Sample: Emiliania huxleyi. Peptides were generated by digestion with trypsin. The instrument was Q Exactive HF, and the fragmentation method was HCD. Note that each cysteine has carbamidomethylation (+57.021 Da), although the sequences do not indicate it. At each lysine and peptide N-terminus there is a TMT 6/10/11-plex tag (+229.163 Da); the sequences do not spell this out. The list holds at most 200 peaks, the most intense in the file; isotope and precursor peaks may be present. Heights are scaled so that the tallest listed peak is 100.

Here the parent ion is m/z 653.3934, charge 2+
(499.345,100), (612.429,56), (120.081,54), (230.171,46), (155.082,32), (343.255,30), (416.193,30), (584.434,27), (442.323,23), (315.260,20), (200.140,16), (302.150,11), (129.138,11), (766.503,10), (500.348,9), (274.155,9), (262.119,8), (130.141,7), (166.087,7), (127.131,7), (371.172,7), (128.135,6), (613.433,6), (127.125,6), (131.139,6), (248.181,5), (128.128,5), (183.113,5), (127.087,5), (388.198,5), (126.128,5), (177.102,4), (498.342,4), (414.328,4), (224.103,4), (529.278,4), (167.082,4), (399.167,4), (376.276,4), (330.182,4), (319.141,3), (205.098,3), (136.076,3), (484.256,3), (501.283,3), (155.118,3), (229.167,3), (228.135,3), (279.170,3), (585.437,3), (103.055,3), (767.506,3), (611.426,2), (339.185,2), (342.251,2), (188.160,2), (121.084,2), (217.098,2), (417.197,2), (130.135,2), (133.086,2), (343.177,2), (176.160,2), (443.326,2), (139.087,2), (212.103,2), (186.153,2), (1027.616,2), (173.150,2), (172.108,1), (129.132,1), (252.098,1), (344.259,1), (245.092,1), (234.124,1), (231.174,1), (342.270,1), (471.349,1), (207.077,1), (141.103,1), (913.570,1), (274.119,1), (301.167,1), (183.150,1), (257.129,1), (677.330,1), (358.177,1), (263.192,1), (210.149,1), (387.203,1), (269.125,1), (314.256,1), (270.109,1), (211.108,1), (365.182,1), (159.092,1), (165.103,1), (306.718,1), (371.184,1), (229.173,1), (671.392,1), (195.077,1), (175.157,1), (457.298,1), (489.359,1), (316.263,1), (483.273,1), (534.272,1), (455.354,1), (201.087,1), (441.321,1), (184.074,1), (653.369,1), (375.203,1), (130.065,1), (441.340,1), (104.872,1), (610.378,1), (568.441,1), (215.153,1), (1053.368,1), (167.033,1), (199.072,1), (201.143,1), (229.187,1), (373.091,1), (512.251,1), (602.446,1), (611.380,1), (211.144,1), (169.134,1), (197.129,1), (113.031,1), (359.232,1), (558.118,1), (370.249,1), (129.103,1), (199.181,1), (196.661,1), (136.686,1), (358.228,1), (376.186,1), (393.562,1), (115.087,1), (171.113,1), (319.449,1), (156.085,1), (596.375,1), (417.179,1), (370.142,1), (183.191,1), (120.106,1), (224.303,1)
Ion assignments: y1 = 166.087 | y2 = 279.170 | b1 = 343.255 | b2 = 442.323 | b3 = 499.345 | b4 = 612.429 | b6 = 766.503 | b7 = 913.570 | b8 = 1027.616 | y3-H2O = 375.203 | y3-NH3 = 376.186 | y6-NH3 = 677.330 | a1 = 315.260 | a2 = 414.328 | a3 = 471.349 | a4 = 584.434 | int PG-CO = 127.087 | int PG = 155.082 | int GI = 171.113 | int GF-CO = 177.102 | int IP-CO = 183.150 | int NI-CO = 200.140 | int GF = 205.098 | int IP = 211.144 | int NI = 228.135 | int FN-CO = 234.124 | int FN = 262.119 | int PGF = 302.150 | int GFN = 319.141 | int PGFN = 416.193 | int PGFNI = 529.278 | immonium F = 120.081 | cleaved tag = 230.171 | reporter = 126.128 | reporter = 127.125 | reporter = 127.131 | reporter = 128.128 | reporter = 128.135 | reporter = 129.132 | reporter = 129.138 | reporter = 130.135 | reporter = 130.141 | reporter = 131.139 | immonium F M+1 = 121.084 | int PG M+1 = 156.085 | int NI-CO M+1 = 201.143 | cleaved tag M+1 = 231.174 | a1 M+1 = 316.263 | b1 M+1 = 344.259 | int PGFN M+1 = 417.197 | b2 M+1 = 443.326 | b3 M+1 = 500.348 | a4 M+1 = 585.437 | b4 M+1 = 613.433 | b6 M+1 = 767.506
Peptide: IVGIPGFNIF [high, 99%]
Calculated mass: 1304.7695 Da | Error: +2.1 ppm | Share of listed intensity explained: 82% | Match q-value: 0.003 | Taxon: Emiliania huxleyi | Neutral mass: 1304.772 Da | Termini: one end was not made by the enzyme | Residues whose order the peaks leave open: P5-G6